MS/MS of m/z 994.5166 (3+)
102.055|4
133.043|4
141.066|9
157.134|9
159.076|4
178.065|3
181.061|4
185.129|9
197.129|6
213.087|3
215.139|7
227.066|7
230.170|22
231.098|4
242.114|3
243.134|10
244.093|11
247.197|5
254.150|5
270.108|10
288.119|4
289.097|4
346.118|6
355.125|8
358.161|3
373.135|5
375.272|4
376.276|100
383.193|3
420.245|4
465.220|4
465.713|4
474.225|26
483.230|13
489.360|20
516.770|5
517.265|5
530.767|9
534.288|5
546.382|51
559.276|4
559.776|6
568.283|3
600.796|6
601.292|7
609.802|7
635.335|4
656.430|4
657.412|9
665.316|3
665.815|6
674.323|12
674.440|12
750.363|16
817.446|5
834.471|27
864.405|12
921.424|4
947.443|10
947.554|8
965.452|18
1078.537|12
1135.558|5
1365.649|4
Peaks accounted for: 376.28 is y1, 489.36 is y2, 546.38 is y3, 674.44 is y4, 834.47 is y5, 947.55 is y6, 420.25 is b1, 534.29 is b2, 635.34 is b3, 750.36 is b4, 864.41 is b5, 965.45 is b6, 1078.54 is b7, 1135.56 is b8, 1365.65 is b10, 656.43 is y4-H2O, 657.41 is y4-NH3, 817.45 is y5-NH3, 517.27 is b2-NH3, 947.44 is b6-H2O, 141.07 is internal GT-H2O, 157.13 is internal IA-CO, 159.08 is internal GT, 185.13 is internal IA, 197.13 is internal TL-H2O, 213.09 is internal TE-H2O, 215.14 is internal TL, 231.10 is internal TE, 243.13 is internal EI, 244.09 is internal DQ, 270.11 is internal GTE-H2O, 288.12 is internal GTE, 289.10 is internal C[+57.0215]Q, 346.12 is internal C[+57.0215]QG, 355.13 is internal EDQ-H2O, 358.16 is internal IED, 373.14 is internal EDQ, 102.06 is immonium E, 133.04 is immonium C(cam), 230.17 is tag ion
Potential peptides:
- [+229.1629]-W[+3.9949]NTDNTLGTEIAIEDQIC[+57.0215]QGLK[+229.1629] (90%)
Modified residues: a TMT 6/10/11-plex tag on the N-terminus, oxidation to kynurenine on W1, carbamidomethylation on C18 and a TMT 6/10/11-plex tag on K22
Explained intensity: 76%
Bond coverage: 15 of 21
From protein: Non-selective voltage-gated ion channel VDAC2 (Vdac2, Q60930)
Position in protein: 87-108
Taxon: Mus musculus
Order taken from the database: T9-E10, I11-Q16

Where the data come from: Species sampled: Mus musculus. Recorded for this sample: strain: C57BL/6 background; material: tibialis anterior muscle; health: mixed: healthy and Duchenne muscular dystrophy models; time: 80 weeks of age; multiplexed genotypes: wild type, mdx, mdx52 (3 mice each); fraction: IEF fraction 10. Digestion enzyme: trypsin. Measured on Q Exactive (HCD).